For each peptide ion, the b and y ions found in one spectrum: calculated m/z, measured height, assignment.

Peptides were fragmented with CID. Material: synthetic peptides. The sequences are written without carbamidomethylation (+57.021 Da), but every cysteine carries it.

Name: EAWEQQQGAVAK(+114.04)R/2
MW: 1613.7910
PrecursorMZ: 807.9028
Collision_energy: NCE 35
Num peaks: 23
387.166 5 b3
417.257 28 y2
488.294 100 y3
516.209 9 b4
550.302 6 y9^2+
587.362 53 y4
614.823 10 y10^2+
644.267 8 b5
658.399 19 y5
707.863 58 y11^2+
715.421 90 y6
743.381 10 y12^2+
772.326 11 b6
843.480 52 y7
900.385 12 b7
957.406 4 b8
971.538 48 y8
1028.443 12 b9
1099.597 34 y9
1127.512 22 b10
1198.549 8 b11
1228.639 13 y10
1440.687 11 b12

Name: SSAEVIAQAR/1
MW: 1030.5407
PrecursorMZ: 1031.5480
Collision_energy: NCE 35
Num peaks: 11
374.215 5 y3
375.151 5 b4
445.252 6 y4
474.219 20 b5
558.336 5 y5
587.304 11 b6
657.404 100 y6
658.341 14 b7
786.447 9 y7
857.484 16 y8
944.516 7 y9

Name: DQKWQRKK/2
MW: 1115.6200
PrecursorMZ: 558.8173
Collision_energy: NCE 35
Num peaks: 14
244.093 9 b2
275.208 3 y2
372.188 5 b3
373.227 6 y5^2+
421.717 1 b6^2+
431.309 17 y3
437.275 42 y6^2+
485.764 72 b7^2+
501.304 100 y7^2+
686.326 3 b5
745.447 41 y5
842.427 7 b6
873.542 9 y6
970.522 16 b7

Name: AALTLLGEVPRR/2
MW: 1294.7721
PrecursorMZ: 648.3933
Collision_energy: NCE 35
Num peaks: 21
256.166 6 b3
331.220 3 y2
357.213 22 b4
413.748 12 y7^2+
428.273 32 y3
470.297 38 b5
520.814 28 y9^2+
527.341 100 y4
561.338 1 b11^2+
577.356 25 y10^2+
583.381 14 b6
612.875 11 y11^2+
640.403 52 b7
656.384 10 y5
713.405 59 y6
769.445 17 b8
826.489 27 y7
868.514 5 b9
939.573 9 y8
1040.621 8 y9
1121.668 45 b11

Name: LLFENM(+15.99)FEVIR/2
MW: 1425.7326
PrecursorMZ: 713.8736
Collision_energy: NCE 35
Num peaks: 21
227.175 3 b2
288.203 9 y2
374.244 4 b3
387.271 11 y3
462.734 3 y7^2+
503.286 4 b4
516.314 9 y4
527.255 3 y8^2+
600.790 100 y9^2+
617.329 3 b5
657.332 15 y10^2+
663.382 11 y5
764.365 3 b6
810.418 7 y6
911.433 2 b7
924.461 23 y7
1040.476 4 b8
1053.503 13 y8
1139.544 4 b9
1200.572 17 y9
1252.628 7 b10